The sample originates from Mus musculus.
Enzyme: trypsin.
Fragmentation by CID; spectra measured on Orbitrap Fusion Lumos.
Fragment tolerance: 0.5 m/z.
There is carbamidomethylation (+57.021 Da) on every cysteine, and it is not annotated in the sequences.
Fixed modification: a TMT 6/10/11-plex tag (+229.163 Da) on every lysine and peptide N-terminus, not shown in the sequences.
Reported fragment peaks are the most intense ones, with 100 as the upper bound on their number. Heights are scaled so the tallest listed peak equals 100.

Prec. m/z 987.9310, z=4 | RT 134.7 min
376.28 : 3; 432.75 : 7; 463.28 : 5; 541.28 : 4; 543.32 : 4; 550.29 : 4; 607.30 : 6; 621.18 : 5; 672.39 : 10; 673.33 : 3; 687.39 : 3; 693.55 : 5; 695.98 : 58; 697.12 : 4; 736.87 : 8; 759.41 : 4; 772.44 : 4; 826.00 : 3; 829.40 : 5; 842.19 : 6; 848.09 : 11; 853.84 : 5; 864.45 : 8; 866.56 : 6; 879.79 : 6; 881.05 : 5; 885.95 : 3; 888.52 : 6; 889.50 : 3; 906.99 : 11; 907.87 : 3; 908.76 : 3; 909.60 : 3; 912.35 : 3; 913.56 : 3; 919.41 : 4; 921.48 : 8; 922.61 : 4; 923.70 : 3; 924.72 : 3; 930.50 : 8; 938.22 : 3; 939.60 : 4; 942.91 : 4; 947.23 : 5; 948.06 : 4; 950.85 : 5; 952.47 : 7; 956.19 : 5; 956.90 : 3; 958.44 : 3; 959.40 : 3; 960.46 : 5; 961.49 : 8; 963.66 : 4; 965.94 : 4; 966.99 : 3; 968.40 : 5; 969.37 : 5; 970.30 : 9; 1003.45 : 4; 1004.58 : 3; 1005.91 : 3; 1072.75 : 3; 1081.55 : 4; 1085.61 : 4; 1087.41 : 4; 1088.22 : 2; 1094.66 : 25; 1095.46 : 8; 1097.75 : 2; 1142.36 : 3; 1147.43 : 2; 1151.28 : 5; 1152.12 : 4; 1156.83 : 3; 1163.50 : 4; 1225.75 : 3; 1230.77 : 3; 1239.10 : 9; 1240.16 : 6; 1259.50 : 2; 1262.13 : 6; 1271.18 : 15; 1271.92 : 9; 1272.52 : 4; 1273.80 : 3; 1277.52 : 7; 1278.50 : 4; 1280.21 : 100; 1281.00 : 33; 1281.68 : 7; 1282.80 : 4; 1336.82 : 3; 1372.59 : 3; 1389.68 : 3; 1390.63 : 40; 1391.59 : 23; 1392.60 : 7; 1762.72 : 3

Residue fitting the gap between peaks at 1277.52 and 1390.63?
The residue matching the gap of 113.11 is leucine or isoleucine (L/I), residue mass 113.08.

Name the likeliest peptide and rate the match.
SLLESEDCNLPCNPCATTNASGSCCGPCGSSK, probability 99%

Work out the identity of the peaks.
376.28 y(1), 463.28 y(2), 543.32 b(3), 550.29 y(3), 607.30 y(4), 672.39 b(4), 673.33 b(4) 13C, 695.98 b(10)^2+, 759.41 b(5), 864.45 y(6), 888.52 b(6), 889.50 b(6) 13C, 921.48 y(7), 922.61 y(7) 13C, 965.94 y(17)^2+, 1003.45 b(7), 1081.55 y(8), 1094.66 y(19)^2+, 1163.50 b(8), 1239.10 b(20)^2+, 1271.18 y(22)-18^2+, 1277.52 b(9), 1278.50 b(9) 13C, 1280.21 y(22)^2+, 1372.59 b(10)-18, 1390.63 b(10), 1391.59 b(10) 13C

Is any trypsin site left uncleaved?
No missed sites.

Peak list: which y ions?
y1, y2, y3, y4, y6, y7, y8, y17, y19 and y22.

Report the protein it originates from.
Keratin, type I cuticular Ha4 (Krt34, Q9D646), residues 358 to 389.